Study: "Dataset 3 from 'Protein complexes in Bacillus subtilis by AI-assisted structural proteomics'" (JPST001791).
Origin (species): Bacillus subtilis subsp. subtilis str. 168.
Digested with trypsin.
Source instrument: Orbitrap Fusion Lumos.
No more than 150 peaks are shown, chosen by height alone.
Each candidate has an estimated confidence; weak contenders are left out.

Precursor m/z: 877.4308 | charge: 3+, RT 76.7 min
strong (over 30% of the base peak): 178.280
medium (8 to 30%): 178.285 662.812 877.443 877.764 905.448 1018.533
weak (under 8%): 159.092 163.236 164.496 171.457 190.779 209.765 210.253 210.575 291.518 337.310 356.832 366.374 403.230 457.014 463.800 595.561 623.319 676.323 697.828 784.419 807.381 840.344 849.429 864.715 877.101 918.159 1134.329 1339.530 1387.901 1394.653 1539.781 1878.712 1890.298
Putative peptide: YSRPNYIENWAFALNQM(ox)IEVR
Conf.: 0.60
Lower-ranked matches: anything else, probability 0.40
Precursor neutral mass: 2629.271 Da
Peaks accounted for:
* 159.092 = Imm-W
* 403.230 = y3
* 697.828 = b11^2+
* 905.448 = y7
* 1018.533 = y8
* 1394.653 = b11